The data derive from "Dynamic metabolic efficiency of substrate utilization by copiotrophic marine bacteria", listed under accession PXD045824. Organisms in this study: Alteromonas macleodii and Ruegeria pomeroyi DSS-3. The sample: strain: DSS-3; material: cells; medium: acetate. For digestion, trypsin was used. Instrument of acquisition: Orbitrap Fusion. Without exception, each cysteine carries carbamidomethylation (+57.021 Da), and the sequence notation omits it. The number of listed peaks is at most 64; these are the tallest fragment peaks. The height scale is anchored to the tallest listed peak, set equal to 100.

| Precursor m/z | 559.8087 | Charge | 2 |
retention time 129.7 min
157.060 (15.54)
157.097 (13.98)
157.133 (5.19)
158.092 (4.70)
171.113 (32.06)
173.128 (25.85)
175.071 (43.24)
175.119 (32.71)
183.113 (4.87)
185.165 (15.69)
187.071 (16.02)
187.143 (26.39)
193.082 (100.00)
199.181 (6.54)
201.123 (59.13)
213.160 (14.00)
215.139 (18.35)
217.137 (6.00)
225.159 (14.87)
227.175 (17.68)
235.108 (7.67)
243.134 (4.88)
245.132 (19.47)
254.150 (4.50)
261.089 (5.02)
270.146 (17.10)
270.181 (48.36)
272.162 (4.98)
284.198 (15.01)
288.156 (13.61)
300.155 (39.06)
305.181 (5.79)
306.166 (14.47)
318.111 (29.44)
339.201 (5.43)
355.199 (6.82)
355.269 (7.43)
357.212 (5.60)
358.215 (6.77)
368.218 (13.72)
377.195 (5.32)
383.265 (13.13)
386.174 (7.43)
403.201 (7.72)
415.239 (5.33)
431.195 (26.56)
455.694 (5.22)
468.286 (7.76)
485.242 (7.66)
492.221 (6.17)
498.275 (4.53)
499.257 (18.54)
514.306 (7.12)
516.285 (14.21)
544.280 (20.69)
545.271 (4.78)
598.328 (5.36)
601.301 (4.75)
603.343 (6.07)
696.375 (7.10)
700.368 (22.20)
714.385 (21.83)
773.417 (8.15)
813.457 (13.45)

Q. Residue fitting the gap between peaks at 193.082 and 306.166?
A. The peaks are 113.084 apart, matching leucine or isoleucine (L/I) with residue mass 113.084.

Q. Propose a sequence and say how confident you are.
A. LGEMLLGVLSS
Estimated confidence: 99%

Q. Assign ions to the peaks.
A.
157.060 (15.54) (?)
157.097 (13.98) (?)
157.133 (5.19) (?)
158.092 (4.70) (?)
171.113 (32.06) (b2)
173.128 (25.85) (?)
175.071 (43.24) (y2-H2O)
175.119 (32.71) (?)
183.113 (4.87) (?)
185.165 (15.69) (?)
187.071 (16.02) (?)
187.143 (26.39) (?)
193.082 (100.00) (y2)
199.181 (6.54) (?)
201.123 (59.13) (?)
213.160 (14.00) (?)
215.139 (18.35) (?)
217.137 (6.00) (?)
225.159 (14.87) (?)
227.175 (17.68) (?)
235.108 (7.67) (?)
243.134 (4.88) (?)
245.132 (19.47) (?)
254.150 (4.50) (?)
261.089 (5.02) (?)
270.146 (17.10) (?)
270.181 (48.36) (internal LGV)
272.162 (4.98) (a3)
284.198 (15.01) (internal LLG)
288.156 (13.61) (y3-H2O)
300.155 (39.06) (b3)
305.181 (5.79) (?)
306.166 (14.47) (y3)
318.111 (29.44) (internal GEM)
339.201 (5.43) (?)
355.199 (6.82) (?)
355.269 (7.43) (?)
357.212 (5.60) (internal GVLS)
358.215 (6.77) (internal MLL)
368.218 (13.72) (?)
377.195 (5.32) (?)
383.265 (13.13) (internal LLGV)
386.174 (7.43) (?)
403.201 (7.72) (a4)
415.239 (5.33) (internal MLLG)
431.195 (26.56) (b4)
455.694 (5.22) (?)
468.286 (7.76) (?)
485.242 (7.66) (?)
492.221 (6.17) (?)
498.275 (4.53) (?)
499.257 (18.54) (?)
514.306 (7.12) (?)
516.285 (14.21) (a5)
544.280 (20.69) (b5)
545.271 (4.78) (?)
598.328 (5.36) (?)
601.301 (4.75) (?)
603.343 (6.07) (?)
696.375 (7.10) (b7-H2O)
700.368 (22.20) (?)
714.385 (21.83) (b7)
773.417 (8.15) (?)
813.457 (13.45) (b8)